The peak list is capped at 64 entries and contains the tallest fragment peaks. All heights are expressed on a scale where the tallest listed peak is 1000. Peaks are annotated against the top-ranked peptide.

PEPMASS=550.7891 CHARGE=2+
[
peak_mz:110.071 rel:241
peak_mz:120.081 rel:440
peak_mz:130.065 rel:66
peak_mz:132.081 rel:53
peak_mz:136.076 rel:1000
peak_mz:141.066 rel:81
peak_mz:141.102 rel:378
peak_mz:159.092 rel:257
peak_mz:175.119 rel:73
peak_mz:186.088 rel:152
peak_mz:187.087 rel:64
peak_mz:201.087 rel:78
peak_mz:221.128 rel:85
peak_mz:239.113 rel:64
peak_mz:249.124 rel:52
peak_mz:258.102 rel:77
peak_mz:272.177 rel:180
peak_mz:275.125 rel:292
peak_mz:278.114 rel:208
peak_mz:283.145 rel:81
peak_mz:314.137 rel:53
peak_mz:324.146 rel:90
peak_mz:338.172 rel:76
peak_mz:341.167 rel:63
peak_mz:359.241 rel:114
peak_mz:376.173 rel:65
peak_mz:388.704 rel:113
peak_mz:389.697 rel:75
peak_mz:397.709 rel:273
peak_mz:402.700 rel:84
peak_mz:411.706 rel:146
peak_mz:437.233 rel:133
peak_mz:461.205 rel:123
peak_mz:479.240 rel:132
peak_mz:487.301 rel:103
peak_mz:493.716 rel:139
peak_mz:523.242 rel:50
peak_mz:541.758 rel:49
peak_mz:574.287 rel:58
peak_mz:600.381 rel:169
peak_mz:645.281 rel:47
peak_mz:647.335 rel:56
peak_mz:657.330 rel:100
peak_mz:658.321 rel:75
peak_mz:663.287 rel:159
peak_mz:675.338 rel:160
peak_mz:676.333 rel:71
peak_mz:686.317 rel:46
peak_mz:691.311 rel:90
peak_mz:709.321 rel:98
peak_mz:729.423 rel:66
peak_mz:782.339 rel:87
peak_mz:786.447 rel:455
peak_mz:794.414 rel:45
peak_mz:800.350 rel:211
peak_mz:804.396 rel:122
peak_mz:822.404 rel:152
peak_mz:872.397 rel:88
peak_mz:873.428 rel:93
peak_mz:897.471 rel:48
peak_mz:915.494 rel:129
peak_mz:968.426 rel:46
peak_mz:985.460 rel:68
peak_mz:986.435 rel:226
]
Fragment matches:
175.119	y1
186.088	b3
359.241	y3
487.301	y4
600.381	y5
729.423	y6
786.447	y7
897.471	y8-H2O
915.494	y8
Leading candidate: GGAEGELQALR [fairly confident, 90%]
Modifications: none | Chemical formula: C45H77N15O17 | Calculated mass: 1099.5622 Da | Precursor mass error: +1.3 ppm | Bond coverage: 7 of 10

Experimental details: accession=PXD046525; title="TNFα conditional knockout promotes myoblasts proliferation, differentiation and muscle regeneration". The sample was prepared from Mus musculus. The study asks how loss of TNFα in muscle affects myoblast differentiation and which proteins in the TNFα pathway change. Primary myoblasts from floxed control and TNFα conditional knockout mice were differentiated for 2 days, and their nuclear and cytoplasmic proteins were profiled separately. Nuclear/cytoplasmic protein kit extraction, sonication, acetone precipitation, trypsin digestion, DTT/IAA; nanoLC (EASY-nLC 1200, 25 cm C18, 90 min gradient) on Orbitrap Exploris 480 with FAIMS (-45/-65 V), DDA top-25 HCD. The peptides result from digestion with trypsin. Spectra were acquired by HCD fragmentation; the instrument was Orbitrap Exploris 480.